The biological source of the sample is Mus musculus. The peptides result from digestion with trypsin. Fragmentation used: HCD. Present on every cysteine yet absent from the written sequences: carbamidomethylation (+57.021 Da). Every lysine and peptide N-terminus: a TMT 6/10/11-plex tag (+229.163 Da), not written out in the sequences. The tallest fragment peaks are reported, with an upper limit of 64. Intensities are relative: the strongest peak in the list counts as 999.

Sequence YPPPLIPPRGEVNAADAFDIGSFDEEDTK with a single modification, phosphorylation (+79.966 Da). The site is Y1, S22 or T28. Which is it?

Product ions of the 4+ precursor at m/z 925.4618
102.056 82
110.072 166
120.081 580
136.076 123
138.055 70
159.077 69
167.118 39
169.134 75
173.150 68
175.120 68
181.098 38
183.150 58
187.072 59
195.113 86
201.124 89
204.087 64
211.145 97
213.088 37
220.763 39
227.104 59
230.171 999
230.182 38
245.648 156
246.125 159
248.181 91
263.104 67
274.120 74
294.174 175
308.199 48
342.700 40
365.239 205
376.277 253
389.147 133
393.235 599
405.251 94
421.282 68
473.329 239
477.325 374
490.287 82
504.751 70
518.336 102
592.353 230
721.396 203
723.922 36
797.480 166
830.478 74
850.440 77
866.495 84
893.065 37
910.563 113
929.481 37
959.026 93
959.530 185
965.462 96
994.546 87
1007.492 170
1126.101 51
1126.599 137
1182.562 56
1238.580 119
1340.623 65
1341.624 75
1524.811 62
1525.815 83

The answer is S22, corresponding to YPPPLIPPRGEVNAADAFDIGS(ph)FDEEDTK. With the modification on S22 there is a fit to y(2) at 477.325, y(3) at 592.353 and y(4) at 721.396; with it on T28 there is not. Take b(1) at 393.235, b(5) at 797.480 and b(6) at 910.563: this evidence fits S22 and not Y1.

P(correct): 99%
Peak annotations: tag ion 230.17; b(1) 393.24; imm(F) 120.08; y(2) 477.33; y(1) 376.28; y(3) 592.35; a(1) 365.24; y(4) 721.40; b(16)++ M+1 959.53; b(5) 797.48; imm(Y) 136.08; y(9)-H3PO4 1238.58; b(6) 910.56; int PPPLI 518.34; int PL 211.15; y(6) 965.46; int PPPL 405.25; b(16)++ 959.03; b(17)++ 994.55; int PP 195.11; b(2) 490.29; imm(E) 102.06; y(5) 850.44; b(13)++ 830.48; int GE-CO 159.08; int PPLI 421.28; int FD 263.10; int GE 187.07; int PL-CO 183.15; int PPL 308.20; int PP-CO 167.12; b(11)++ 723.92